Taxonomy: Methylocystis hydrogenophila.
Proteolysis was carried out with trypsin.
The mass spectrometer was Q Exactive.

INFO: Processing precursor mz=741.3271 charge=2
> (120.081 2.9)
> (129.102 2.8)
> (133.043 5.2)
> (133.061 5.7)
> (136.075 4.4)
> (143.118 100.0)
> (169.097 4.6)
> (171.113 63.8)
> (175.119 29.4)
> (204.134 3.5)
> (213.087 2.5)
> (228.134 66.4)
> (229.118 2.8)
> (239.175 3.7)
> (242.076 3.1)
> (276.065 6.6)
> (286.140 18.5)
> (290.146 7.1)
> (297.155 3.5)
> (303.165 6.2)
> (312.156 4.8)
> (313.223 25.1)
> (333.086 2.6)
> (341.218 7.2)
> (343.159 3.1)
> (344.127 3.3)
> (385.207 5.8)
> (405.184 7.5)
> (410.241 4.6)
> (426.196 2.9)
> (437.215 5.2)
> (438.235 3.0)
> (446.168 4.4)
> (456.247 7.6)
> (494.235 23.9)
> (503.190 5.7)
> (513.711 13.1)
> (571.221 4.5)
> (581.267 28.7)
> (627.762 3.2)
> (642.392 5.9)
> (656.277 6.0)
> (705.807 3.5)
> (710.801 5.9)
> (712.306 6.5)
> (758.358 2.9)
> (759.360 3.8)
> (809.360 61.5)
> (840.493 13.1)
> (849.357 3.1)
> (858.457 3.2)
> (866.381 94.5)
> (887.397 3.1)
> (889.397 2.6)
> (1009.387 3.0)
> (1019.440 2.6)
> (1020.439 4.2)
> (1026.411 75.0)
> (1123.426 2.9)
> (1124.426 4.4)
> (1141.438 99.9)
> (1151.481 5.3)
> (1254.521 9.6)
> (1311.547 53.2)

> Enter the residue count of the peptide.
14 amino acid residues.

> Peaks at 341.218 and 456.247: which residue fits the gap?
The separation is 115.029, consistent with aspartate (D) at residue mass 115.027.

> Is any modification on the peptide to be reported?
Yes, the peptide bears carbamidomethylation on C6.

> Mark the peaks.
175.119 is y1 | 290.146 is y2 | 437.215 is y3 | 494.235 is y4 | 581.267 is y5 | 712.306 is y6 | 809.360 is y7 | 405.184 is y7^2+ | 866.381 is y8 | 1026.411 is y9 | 513.711 is y9^2+ | 1141.438 is y10 | 571.221 is y10^2+ | 1254.521 is y11 | 627.762 is y11^2+ | 1311.547 is y12 | 656.277 is y12^2+ | 705.807 is y13^2+ | 171.113 is b2 | 228.134 is b3 | 341.218 is b4 | 456.247 is b5 | 849.357 is y8-NH3 | 1009.387 is y9-NH3 | 1123.426 is y10-H2O | 438.235 is b5-H2O | 143.118 is a2 | 313.223 is a4 | 229.118 is int. LD | 276.065 is int. DC(cam) | 286.140 is int. GLD | 333.086 is int. DC(cam)G | 385.207 is int. VGLD | 446.168 is int. GLDC(cam) | 120.081 is immonium F | 133.043 is immonium C(cam)

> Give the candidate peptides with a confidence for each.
{"AVGLDC(cam)GPMSGFDR": "99%"}